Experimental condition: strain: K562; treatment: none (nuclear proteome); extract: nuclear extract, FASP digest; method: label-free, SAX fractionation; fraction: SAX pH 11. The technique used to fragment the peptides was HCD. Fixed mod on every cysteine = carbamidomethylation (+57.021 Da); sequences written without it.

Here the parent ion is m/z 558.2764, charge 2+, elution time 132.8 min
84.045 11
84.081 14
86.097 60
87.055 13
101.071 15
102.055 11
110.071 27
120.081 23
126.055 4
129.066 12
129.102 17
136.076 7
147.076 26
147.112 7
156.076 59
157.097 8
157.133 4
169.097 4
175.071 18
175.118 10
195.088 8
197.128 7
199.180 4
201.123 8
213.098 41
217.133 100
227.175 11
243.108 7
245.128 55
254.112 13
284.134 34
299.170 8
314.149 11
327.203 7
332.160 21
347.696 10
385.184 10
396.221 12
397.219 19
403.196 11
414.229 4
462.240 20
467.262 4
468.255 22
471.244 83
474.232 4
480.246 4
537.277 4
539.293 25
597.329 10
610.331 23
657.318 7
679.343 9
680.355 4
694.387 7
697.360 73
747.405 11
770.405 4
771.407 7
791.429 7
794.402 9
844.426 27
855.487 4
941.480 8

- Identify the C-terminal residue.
  The residue is histidine (H).

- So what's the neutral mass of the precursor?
  Subtract 1.00728 from the m/z and multiply the result by 2: 1114.538 Da.

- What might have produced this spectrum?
  SSPFSAAALAGH
Match probability: 99%

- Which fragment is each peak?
  - 86.097: L/I immonium
- 101.071: int AG-CO
- 110.071: H immonium
- 120.081: F immonium
- 129.066: int AG
- 147.076: a2
- 156.076: y1
- 175.071: b2
- 195.088: y2-H2O
- 213.098: y2
- 217.133: int PF-CO
- 245.128: int PF
- 254.112: b3-H2O
- 284.134: y3
- 314.149: int SPF-H2O
- 327.203: int AAAL
- 332.160: int SPF
- 397.219: y4
- 403.196: int PFSA
- 462.240: y10-H2O++
- 468.255: y5
- 471.244: y10++
- 474.232: int PFSAA
- 539.293: y6
- 610.331: y7
- 697.360: y8
- 844.426: y9
- 941.480: y10

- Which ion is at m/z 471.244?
  The peak at m/z 471.244 comes from y10++, that is, the last 10 residues (PFSAAALAGH), charge 2+.

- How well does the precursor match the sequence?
  The mass error is -2.2 ppm, as the calculated m/z is 558.2776.